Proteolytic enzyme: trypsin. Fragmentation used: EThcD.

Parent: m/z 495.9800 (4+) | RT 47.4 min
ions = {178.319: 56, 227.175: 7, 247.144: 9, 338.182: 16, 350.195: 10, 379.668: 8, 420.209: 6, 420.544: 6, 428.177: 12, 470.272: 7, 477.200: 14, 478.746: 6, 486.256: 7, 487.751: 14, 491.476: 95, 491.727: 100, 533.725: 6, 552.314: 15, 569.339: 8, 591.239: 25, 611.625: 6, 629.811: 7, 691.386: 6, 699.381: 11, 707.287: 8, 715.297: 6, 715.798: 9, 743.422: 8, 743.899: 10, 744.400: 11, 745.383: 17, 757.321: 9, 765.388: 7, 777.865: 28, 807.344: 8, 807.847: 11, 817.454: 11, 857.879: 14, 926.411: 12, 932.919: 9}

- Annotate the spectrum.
  533.725 is y(8)²⁺ | 715.297 is y(11)²⁺ | 477.200 is y(11)³⁺ | 707.287 is z(11)²⁺ | 807.344 is z(13)²⁺ | 552.314 is b(5) | 699.381 is b(6) | 350.195 is b(6)²⁺ | 470.272 is c(4) | 569.339 is c(5) | 817.454 is c(7) | 777.865 is c(13)²⁺ | 857.879 is c(14)²⁺ | 926.411 is c(15)²⁺ | 491.476 is parent-H2O⁴⁺ | 491.727 is parent-NH3⁴⁺ | 247.144 is internal-VF | 715.798 is y(11)²⁺ 13C | 807.847 is z(13)²⁺ 13C

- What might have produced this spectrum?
  THITVFTDTTC[+57.0215]PYC[+57.0215]HK
Conf.: 99%
Alternatives: n/a

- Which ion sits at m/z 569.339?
  m/z 569.339 corresponds to c(5), i.e. the first 5 residues (THITV), charge 1+.

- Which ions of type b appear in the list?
  b5 and b6.

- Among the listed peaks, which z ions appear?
  z11 and z13.